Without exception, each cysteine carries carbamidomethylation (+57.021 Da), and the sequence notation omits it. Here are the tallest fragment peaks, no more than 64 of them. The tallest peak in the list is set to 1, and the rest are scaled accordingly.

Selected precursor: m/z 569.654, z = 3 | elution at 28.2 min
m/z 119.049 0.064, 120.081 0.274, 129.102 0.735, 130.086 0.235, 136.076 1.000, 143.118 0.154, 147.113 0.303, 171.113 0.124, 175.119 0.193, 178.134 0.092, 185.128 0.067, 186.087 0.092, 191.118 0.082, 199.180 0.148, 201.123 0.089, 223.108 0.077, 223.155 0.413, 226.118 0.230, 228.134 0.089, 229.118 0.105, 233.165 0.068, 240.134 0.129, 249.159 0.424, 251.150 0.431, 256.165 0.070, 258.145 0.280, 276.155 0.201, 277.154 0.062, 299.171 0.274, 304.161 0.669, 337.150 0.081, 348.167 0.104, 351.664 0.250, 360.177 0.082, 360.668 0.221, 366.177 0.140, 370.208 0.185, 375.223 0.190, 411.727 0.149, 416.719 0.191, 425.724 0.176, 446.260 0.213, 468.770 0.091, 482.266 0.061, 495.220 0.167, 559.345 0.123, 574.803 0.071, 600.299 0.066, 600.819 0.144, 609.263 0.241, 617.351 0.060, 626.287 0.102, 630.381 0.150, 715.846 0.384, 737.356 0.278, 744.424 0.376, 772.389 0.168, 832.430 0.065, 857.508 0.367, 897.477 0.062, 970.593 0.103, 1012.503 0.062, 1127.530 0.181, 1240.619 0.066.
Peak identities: 147.11 [y1]; 276.16 [y2]; 375.22 [y3]; 446.26 [y4]; 559.35 [y5]; 630.38 [y6]; 744.42 [y7]; 857.51 [y8]; 970.59 [y9]; 251.15 [b2]; 366.18 [b3]; 495.22 [b4]; 609.26 [b5]; 737.36 [b6]; 425.72 [b7²⁺]; 482.27 [b8²⁺]; 574.80 [b10²⁺]; 129.10 [y1-H2O]; 130.09 [y1-NH3]; 258.15 [y2-H2O]; 348.17 [b3-H2O]; 360.18 [b6-H2O²⁺]; 360.67 [b6-NH3²⁺]; 832.43 [b7-H2O]; 416.72 [b7-H2O²⁺]; 223.16 [a2]; 143.12 [int AV-CO]; 171.11 [int AV]; 185.13 [int AL]; 186.09 [int NA]; 201.12 [int LD-CO]; 228.13 [int IN]; 229.12 [int LD]; 256.17 [int ALA]; 299.17 [int INA]; 370.21 [int NALA]
Best hit: HLDENKIINALAVEK - 99%
Mods: none; Chemical formula: C75H127N21O24; Calculated mass: 1705.9363 Da; Intensity explained: 57%; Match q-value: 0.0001; Source protein: Bifunctional protein FolD (folD, C7G6F4); Organism: Roseburia intestinalis; Residues whose order the peaks leave open: H1-L2

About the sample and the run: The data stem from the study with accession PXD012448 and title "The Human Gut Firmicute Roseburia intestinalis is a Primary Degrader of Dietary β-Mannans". The sample analysed here came from Roseburia intestinalis L1-82. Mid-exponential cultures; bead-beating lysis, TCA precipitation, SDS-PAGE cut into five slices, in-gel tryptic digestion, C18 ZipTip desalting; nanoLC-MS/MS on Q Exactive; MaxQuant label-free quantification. Sample details: strain: L1-82; genome: PRJNA30005; medium: YCFA with 0.5% glucose; time: mid-exponential phase. Protease: trypsin. Mass spectrometer: Q Exactive. Fragmentation method: HCD.